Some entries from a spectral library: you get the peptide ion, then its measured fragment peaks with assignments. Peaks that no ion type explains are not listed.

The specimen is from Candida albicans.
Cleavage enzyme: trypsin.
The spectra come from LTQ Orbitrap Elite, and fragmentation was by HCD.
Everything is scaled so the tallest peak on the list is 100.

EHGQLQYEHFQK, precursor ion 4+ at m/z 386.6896
101.07	34	Q immonium
102.06	22	a1
110.07	100	H immonium
120.08	36	F immonium
129.10	72	y1-H2O
130.09	37	y1-NH3
136.08	86	Y immonium
147.11	40	y1
186.09	11	GQ internal
249.10	87	b2-H2O
258.15	20	y2-NH3
267.11	55	b2
275.17	9	y2
276.13	8	FQ internal
280.15	13	y4²⁺
285.14	20	HF internal
306.12	28	b3-H2O
323.15	29	HGQ internal
324.13	28	b3
335.67	10	y5-H2O²⁺
414.18	8	EHF internal
422.24	24	y3
424.20	7	a4
426.21	16	y6²⁺
430.17	13	YEH internal
434.18	38	b4-H2O
452.19	32	b4
481.23	9	y7-H2O²⁺
481.73	29	y7-NH3²⁺
559.30	19	y4
Confidence: 0.99

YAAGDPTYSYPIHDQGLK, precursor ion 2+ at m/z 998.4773
110.07	36	H immonium
129.10	12	y1-H2O
136.08	74	Y immonium
143.08	7	AA internal
147.11	13	y1
171.11	13	GL internal
181.10	15	PT-H2O internal
199.11	16	PT internal
207.11	58	a2
235.11	77	b2
244.09	21	DQ internal
306.15	12	b3
315.13	21	AAGD internal
317.22	8	y3
344.16	13	PTY-H2O internal
362.18	8	PTY internal
428.25	8	y4-NH3
445.28	19	y4
449.21	11	PTYS internal
450.20	8	a5
463.23	8	PIHD internal
478.20	30	b5
560.31	14	y5
697.37	38	y6
759.89	35	y13²⁺
760.39	37	y13²⁺ isotope
817.40	8	y14²⁺
907.50	100	y8
1070.57	26	y9
1157.60	41	y10
1320.67	19	y11
1421.72	10	y12
1518.77	53	y13
Confidence: 0.99